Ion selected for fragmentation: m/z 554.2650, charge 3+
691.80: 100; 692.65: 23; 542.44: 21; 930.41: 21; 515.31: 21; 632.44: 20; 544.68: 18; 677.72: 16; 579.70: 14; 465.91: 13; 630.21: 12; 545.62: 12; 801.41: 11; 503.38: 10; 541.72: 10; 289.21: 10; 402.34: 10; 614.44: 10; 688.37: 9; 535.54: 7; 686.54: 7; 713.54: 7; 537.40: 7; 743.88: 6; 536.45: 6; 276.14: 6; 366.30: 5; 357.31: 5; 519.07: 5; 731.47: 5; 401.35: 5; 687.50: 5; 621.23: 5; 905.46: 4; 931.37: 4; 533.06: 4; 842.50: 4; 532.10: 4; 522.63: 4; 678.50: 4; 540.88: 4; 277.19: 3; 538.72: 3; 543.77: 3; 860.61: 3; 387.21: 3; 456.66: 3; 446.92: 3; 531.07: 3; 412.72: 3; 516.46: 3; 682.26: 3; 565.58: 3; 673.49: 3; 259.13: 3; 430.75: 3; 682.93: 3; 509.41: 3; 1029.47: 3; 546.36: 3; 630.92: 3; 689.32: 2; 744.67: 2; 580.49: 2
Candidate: RGDDEDIEVETLNR (prob. 0.99)
PTMs: none
Backbone bonds with an ion: 8 of 13
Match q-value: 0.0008
Peak annotations: 289.21 = y2, 401.35 = b7 2+, 402.34 = y3, 465.91 = b8 2+, 503.38 = y4, 515.31 = b9 2+, 544.68 = y9 2+, 579.70 = b10 2+, 614.44 = y5-H2O, 630.21 = b11 2+, 632.44 = y5, 688.37 = b6, 689.32 = b6 iso1, 731.47 = y6, 801.41 = b7, 860.61 = y7, 930.41 = b8, 931.37 = b8 iso1, 1029.47 = b9

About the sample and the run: Sample source (organism): Magallana gigas. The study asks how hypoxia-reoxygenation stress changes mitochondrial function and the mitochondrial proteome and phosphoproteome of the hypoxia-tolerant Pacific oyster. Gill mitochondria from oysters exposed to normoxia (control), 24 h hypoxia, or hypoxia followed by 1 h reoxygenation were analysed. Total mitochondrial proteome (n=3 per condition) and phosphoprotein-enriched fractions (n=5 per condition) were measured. Recorded for this sample: material: gill mitochondria. The enzyme used for digestion was trypsin. Fragmentation was carried out by CID. Fragment m/z values are accurate only to about 0.5.